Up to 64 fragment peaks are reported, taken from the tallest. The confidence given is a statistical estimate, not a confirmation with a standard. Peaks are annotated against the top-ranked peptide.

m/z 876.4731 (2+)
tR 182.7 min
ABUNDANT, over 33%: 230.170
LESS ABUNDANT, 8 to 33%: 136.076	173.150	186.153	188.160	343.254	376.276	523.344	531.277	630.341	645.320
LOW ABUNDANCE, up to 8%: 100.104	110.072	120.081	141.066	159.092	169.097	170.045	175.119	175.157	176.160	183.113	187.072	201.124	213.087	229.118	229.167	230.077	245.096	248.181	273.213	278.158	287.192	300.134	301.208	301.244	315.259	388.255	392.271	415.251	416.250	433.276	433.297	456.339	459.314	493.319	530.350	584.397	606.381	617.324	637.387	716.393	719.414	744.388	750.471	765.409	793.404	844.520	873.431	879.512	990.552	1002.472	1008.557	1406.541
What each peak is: 376.28 (y1+) | 523.34 (y2+) | 637.39 (y3+) | 750.47 (y4+) | 879.51 (y5+) | 1008.56 (y6+) | 416.25 (b1+) | 531.28 (b2+) | 645.32 (b3+) | 744.39 (b4+) | 873.43 (b5+) | 1002.47 (b6+) | 990.55 (y6-H2O+) | 388.26 (a1+) | 617.32 (a3+) | 716.39 (a4+) | 120.08 (imm F) | 159.09 (imm W) | 230.17 (intact tag)
Call: [TMT6plex]-WDNVEELNFK[TMT6plex] (99%)
Mods: a TMT 6/10/11-plex tag on the N-terminus and a TMT 6/10/11-plex tag on K10; Elemental formula: C75[13C]8H124N16[15N]2O23; Monoisotopic mass: 1750.9296 Da; Precursor error: +1.2 ppm; Explained intensity: 54%; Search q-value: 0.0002; Source protein: Uncharacterized protein (EMIHUDRAFT_69838, R1FMB4); Position in protein: 185-194; Observed mass: 1750.932 Da; Order taken from the database: none

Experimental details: The sample comes from Emiliania huxleyi. Protease: trypsin. MS2 spectra: HCD, acquired on Q Exactive HF.